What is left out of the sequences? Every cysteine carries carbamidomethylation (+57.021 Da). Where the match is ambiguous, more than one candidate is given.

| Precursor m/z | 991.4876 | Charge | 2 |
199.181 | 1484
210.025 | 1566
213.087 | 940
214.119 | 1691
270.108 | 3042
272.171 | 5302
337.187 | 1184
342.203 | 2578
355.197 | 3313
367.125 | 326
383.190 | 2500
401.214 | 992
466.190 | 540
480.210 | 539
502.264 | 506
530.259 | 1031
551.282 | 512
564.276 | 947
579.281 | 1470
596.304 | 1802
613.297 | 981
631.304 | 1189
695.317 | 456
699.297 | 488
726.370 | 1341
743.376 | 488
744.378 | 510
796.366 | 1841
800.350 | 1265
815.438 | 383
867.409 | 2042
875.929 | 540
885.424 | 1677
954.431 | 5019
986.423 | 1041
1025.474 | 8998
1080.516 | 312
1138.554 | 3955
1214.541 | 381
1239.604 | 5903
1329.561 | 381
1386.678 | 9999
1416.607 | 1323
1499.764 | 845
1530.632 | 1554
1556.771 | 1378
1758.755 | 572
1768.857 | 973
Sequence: VNPDGIFTIASATMYEPR (confident)
Formula: C88H136N22O28S
Mass error: -0.4 ppm
Intensity explained: 73%
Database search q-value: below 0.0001
Observed mass: 1980.961 Da
Residues the ladder does not order: V1-N2, P3-D4, P17-R18
Assignments: 213.087 -> internal PD, 214.119 -> b2, 270.108 -> internal PDG, 272.171 -> y2, 383.190 -> internal PDGI, 401.214 -> y3, 466.190 -> b5-NH3, 530.259 -> internal PDGIF, 564.276 -> y4, 579.281 -> b6-NH3, 596.304 -> b6, 631.304 -> internal PDGIFT, 695.317 -> y5, 743.376 -> b7, 796.366 -> y6, 867.409 -> y7, 875.929 -> y16-H2O++, 954.431 -> y8, 1025.474 -> y9, 1138.554 -> y10, 1239.604 -> y11, 1386.678 -> y12, 1499.764 -> y13, 1556.771 -> y14, 1768.857 -> y16

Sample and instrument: The sample was obtained from Caenorhabditis elegans. Recorded for this sample: material: whole worms; extract: tryptic digest of worm lysate. Peptides were produced with trypsin as the protease. Which instrument? Q Exactive.